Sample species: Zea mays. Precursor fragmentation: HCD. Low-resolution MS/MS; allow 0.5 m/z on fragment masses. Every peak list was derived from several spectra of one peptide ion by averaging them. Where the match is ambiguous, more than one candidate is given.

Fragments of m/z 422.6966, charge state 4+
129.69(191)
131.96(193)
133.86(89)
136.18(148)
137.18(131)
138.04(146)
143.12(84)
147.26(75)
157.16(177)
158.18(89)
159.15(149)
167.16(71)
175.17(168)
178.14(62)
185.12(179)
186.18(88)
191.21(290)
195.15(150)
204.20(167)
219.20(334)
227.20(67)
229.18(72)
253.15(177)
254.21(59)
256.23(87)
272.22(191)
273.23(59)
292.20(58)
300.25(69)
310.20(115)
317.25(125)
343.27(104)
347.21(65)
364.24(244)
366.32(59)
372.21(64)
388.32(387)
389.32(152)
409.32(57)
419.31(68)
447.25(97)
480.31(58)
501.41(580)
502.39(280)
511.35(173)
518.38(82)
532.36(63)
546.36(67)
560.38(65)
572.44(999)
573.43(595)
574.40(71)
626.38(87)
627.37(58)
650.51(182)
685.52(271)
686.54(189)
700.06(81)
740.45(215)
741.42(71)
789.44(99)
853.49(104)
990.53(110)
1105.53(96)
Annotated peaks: 147.26 y1 +K, 204.20 y2 +G, 364.24 y3 +C[Carbamidomethyl], 511.35 y4 +F, 256.23 y4^2+, 626.38 y5 +D, 740.45 y6 +N, 853.49 y7 +I, 990.53 y8 +H, 1105.53 y9 +D, 650.51 y11^2+ +GH, 700.06 y12^2+ +V, 143.12 b2 +AA, 292.20 b6^2+, 317.25 b9^3+ +DHI, 347.21 y3-17, 272.22 b3-18, 741.42 y6 iso1
Candidate: AAFVGHDHINDFC[Carbamidomethyl]GK
Estimated confidence: 99%
Alternatives: none
Mods: carbamidomethylation on C13
Molecular formula: C74H106N22O22S
Calculated monoisotopic mass: 1686.7573 Da
Matched intensity: 22%
Bonds covered: 12 of 14
Residues whose order the peaks leave open: G5-H6